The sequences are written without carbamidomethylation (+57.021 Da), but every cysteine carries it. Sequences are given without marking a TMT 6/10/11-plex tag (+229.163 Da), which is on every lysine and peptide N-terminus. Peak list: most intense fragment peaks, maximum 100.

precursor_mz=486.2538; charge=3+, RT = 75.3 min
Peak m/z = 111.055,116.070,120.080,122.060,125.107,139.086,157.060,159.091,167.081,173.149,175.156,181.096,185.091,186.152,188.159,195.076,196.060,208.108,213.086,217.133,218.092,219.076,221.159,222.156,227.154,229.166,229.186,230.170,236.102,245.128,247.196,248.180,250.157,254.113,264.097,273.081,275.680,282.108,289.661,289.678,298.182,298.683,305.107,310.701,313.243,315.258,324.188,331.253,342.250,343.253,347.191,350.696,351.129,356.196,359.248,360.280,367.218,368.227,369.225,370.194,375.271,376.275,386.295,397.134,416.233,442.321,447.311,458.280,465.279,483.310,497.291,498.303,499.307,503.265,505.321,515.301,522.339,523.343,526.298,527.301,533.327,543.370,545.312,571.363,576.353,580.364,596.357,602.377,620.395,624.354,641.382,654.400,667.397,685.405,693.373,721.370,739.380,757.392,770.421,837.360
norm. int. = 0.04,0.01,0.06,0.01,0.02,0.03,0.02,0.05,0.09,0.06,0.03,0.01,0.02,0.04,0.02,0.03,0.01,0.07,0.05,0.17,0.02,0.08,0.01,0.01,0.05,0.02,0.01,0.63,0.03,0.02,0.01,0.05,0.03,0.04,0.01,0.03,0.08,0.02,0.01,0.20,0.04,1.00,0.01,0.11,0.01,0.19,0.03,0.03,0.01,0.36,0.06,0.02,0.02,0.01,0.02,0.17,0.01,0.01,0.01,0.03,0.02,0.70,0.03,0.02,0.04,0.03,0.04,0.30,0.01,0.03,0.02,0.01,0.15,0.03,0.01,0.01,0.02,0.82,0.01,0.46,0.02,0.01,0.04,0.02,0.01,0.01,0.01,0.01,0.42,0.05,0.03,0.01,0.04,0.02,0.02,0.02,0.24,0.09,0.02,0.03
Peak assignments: y1 = 376.275; y2 = 523.343; y3 = 620.395; y3++ = 310.701; b1 = 343.253; b2 = 458.280; b5 = 837.360; y1-NH3 = 359.248; b3-H3PO4 = 527.301; b4-H3PO4 = 624.354; b5-H3PO4 = 739.380; a1 = 315.258; int. PD-CO = 185.091; int. PD = 213.086; int. PF-CO = 217.133; int. PF = 245.128; imm(F) = 120.080; cleaved tag = 230.170
Candidate: LDS(ph)PDPFK (confidence 0.99)
PTMs: phosphorylation on S3; Monoisotopic mass: 1455.7416 Da; Mass error: -1.4 ppm; Intensity explained: 57%; Cleavages seen: 5 of 7; From protein: Epidermal growth factor receptor substrate 15 (EPS15, P42566); Residues: 794-801; Order not fixed by the main ion series: S3-D5

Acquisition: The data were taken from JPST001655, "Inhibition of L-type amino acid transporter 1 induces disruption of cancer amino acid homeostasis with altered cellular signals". Taxon: Homo sapiens. Sample conditions: material: biliary tract cancer cells; strain: KKU-100; time: 15 min; extract: Fe(III)-IMAC phosphopeptide enrichment. The proteins had been digested by trypsin. For these measurements the instrument was Q Exactive.